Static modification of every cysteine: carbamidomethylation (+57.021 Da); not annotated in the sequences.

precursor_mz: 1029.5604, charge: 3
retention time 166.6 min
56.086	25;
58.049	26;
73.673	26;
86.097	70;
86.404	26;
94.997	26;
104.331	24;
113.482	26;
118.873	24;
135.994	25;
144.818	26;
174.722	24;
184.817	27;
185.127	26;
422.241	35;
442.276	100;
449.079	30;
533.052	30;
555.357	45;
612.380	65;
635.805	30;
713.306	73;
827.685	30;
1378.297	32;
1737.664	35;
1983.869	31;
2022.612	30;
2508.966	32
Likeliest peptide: IASWSDLTNAHSVPGPGIITGLSSIGLPLGR
Assignment confidence: weak
Runners-up: -
Observed mass: 3085.659 Da
Fragment ions:
ion	m/z
Imm-L/I	86.097
b2	185.127
int(PGPGI)	422.241
y4	442.276
y5	555.357
y6	612.380

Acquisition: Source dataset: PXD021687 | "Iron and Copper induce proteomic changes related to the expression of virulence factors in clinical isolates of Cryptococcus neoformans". Species: Cryptococcus neoformans VNI. The study asks how combined iron and copper exposure changes the cytoplasmic proteome of two clinical isolates of Cryptococcus neoformans var. grubii VNI with high and low pathogenicity. Each isolate was grown in minimal medium with or without 50 µM iron plus 500 µM copper, in four biological replicates, and the conditions were compared by label-free quantitative proteomics. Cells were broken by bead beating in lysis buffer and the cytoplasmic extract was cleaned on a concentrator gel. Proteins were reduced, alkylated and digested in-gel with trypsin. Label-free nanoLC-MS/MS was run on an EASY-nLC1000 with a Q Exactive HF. Sample details: strain: clinical isolate 2807 (VNI); material: cytoplasmic protein extract of yeast cells; medium: minimal medium. Protease for the digest: trypsin. Mass spectrometer: Q Exactive HF.